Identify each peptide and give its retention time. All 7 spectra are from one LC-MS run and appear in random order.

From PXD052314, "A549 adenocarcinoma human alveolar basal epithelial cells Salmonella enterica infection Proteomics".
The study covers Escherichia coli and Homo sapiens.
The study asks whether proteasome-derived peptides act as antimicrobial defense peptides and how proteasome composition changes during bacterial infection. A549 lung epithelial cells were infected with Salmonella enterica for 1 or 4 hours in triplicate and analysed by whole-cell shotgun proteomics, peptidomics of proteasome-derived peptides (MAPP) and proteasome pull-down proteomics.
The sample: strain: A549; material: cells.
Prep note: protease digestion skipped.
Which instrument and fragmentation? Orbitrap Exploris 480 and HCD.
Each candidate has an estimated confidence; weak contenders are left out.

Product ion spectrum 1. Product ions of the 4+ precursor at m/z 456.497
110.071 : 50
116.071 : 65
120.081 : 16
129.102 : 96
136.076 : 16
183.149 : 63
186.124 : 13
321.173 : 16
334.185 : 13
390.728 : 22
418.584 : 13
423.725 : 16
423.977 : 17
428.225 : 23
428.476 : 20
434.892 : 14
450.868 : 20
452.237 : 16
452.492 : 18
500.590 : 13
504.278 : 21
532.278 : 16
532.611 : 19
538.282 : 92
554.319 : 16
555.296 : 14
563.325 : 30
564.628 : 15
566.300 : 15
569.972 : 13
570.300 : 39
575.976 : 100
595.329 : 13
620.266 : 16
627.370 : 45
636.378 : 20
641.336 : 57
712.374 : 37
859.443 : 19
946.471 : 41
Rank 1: PLSRTHGKSFAHRSEL (0.99)
Peak assignments:
  575.976 y15^3+
  538.282 y14^3+
  183.149 a2
  641.336 y5
  110.071 Imm-H
  946.471 y8
  712.374 y6
  504.278 y4
  859.443 y7
  452.492 p-17^4+ isotope
  321.173 y5^2+
  452.237 p-17^4+
  120.081 Imm-F
  564.628 b15^3+
  566.300 y10^2+
  186.124 internal-GK
Recorded at 17.0 min

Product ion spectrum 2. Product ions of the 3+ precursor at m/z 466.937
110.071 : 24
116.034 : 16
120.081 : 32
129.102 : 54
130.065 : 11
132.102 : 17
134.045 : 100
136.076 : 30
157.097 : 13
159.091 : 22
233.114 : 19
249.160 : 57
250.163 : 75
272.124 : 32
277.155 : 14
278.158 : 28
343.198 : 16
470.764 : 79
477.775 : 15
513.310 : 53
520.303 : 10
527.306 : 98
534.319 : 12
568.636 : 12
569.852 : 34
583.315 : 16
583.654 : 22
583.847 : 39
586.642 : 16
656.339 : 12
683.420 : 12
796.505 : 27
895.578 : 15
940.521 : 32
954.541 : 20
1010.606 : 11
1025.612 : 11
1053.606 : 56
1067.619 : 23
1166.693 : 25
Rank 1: VGDVKDRVAILVD (0.99)
Peak assignments:
  134.045 y1
  527.306 b10^2+
  470.764 b9^2+
  1053.606 b10
  129.102 a2
  583.847 b11^2+
  940.521 b9
  272.124 b3
  1166.693 b11
  233.114 y2
  116.034 y1-18
  343.198 internal-DVK
  157.097 b2
  1010.606 y9-18
  1025.612 a10
Recorded at 49.9 min

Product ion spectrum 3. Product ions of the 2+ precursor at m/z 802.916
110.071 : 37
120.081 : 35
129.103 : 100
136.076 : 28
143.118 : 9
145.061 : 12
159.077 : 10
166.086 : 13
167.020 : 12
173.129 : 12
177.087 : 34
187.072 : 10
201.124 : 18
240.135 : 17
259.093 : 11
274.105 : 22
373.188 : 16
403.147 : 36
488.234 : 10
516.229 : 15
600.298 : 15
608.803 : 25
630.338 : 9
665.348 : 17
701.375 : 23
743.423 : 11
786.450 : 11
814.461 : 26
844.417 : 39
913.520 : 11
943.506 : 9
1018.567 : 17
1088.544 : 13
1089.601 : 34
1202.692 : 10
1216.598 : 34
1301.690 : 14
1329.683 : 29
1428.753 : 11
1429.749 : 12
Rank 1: SGEEIATRPFQLVTG (0.99)
Peak assignments:
  844.417 b8
  403.147 b4
  120.081 Imm-F
  1089.601 y10
  1216.598 b11
  177.087 y2
  1329.683 b12
  608.803 b11^2+
  274.105 b3
  201.124 internal-VT
  665.348 b12^2+
  1018.567 y9
  373.188 internal-PFQ
  516.229 b5
  1301.690 a12
  1088.544 b10
  173.129 internal-VT-28
  1429.749 b13 isotope
  145.061 b2
  1428.753 b13
  259.093 internal-EE
  488.234 a5
  159.077 y2-18
  1202.692 y11
  187.072 internal-GE
Recorded at 62.7 min

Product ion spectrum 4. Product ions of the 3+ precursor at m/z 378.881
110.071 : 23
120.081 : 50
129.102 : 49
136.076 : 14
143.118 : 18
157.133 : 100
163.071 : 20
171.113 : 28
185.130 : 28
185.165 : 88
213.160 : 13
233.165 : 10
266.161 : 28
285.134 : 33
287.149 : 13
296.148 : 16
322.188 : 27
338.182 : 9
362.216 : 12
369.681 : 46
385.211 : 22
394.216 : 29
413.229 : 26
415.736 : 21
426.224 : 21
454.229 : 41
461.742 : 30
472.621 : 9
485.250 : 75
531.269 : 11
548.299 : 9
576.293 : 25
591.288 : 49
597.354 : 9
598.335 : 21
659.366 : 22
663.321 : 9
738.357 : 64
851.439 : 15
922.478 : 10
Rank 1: LVAIFHKYSG (0.99)
Peak assignments:
  157.133 internal-AI-28
  185.165 a2
  738.357 y6
  120.081 Imm-F
  591.288 y5
  369.681 y6^2+
  454.229 y4
  285.134 internal-FH
  461.742 y8^2+
  171.113 internal-VA
  266.161 internal-HK
  185.130 internal-AI
  413.229 internal-FHK
  576.293 internal-FHKY
  110.071 Imm-H
  426.224 y7^2+
  163.071 y2
  143.118 internal-VA-28
  296.148 y5^2+
  851.439 y7
  136.076 Imm-Y
  213.160 b2
  922.478 y8
Likely interfering peptide: NRM(ox)LKQMLFRY, charge 4, m/z 379.70; its peaks: y2 338.182, y3 485.250, b4 531.269, y4 598.335, b5 659.366
Recorded at 43.4 min

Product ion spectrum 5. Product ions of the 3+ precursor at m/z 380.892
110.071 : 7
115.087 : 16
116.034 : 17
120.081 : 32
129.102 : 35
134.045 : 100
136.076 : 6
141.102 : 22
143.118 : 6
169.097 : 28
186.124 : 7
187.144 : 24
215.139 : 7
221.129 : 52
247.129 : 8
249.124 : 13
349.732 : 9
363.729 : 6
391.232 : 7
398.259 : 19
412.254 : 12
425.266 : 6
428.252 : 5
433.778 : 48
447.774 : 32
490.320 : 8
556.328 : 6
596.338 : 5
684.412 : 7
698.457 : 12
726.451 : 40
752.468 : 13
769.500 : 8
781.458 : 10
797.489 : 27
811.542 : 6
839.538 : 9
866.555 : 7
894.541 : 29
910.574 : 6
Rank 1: KGLKEGIPALD (0.99)
Peak assignments:
  134.045 y1
  726.451 b7
  447.774 b9^2+
  894.541 b9
  169.097 b2-17
  141.102 b3-18^2+
  116.034 y1-18
  698.457 a7
  412.254 b8^2+
  247.129 y2
  186.124 b2
  363.729 b7^2+
  428.252 internal-GLKE
  596.338 b6-17
Recorded at 42.0 min

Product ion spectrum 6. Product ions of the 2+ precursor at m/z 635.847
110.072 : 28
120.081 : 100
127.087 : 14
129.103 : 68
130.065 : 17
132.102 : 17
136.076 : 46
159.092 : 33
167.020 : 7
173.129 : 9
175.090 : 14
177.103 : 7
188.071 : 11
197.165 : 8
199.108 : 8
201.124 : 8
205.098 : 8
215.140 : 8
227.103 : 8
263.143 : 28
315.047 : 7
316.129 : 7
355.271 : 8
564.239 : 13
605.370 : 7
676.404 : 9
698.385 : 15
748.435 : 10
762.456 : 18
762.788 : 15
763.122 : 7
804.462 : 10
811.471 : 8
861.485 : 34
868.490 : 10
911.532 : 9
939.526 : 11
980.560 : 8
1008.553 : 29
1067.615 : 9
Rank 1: KIISYAQGFML (0.99)
Peak assignments:
  120.081 Imm-F
  136.076 Imm-Y
  861.485 b8
  1008.553 b9
  263.143 y2
  132.102 y1
  804.462 b7
  173.129 internal-IS-28
  676.404 b6
  201.124 internal-IS
  980.560 a9
  355.271 b3
  605.370 b5
Likely interfering peptide: ARDILEIGAQW, charge 2, m/z 636.34; its peaks: y1 205.098, b6 698.385, b7 811.471, b8 868.490, b9 939.526
Recorded at 71.0 min

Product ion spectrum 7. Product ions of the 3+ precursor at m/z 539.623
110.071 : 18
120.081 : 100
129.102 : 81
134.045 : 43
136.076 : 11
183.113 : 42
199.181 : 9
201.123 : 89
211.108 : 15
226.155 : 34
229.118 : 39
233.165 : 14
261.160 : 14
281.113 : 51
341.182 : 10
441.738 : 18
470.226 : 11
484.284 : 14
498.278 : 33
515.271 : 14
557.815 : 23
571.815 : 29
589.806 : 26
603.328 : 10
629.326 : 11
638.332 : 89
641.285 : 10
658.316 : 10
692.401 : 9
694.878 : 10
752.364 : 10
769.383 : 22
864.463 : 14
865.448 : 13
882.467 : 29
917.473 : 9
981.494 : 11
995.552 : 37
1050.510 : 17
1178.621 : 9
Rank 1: EVIPKDENGKILFD (0.99)
Peak assignments:
  120.081 Imm-F
  638.332 y11^2+
  201.123 a2
  281.113 y2
  134.045 y1
  229.118 b2
  226.155 internal-PK
  589.806 y10^2+
  1050.510 y9
  211.108 b2-18
  233.165 internal-LF-28
  261.160 internal-LF
  629.326 y11-18^2+
  470.226 internal-PKDE
  341.182 internal-PKD
  603.328 b11-18^2+
  694.878 y12^2+
  641.285 internal-PKDENG
  917.473 y8-18
  692.401 y6
Recorded at 51.3 min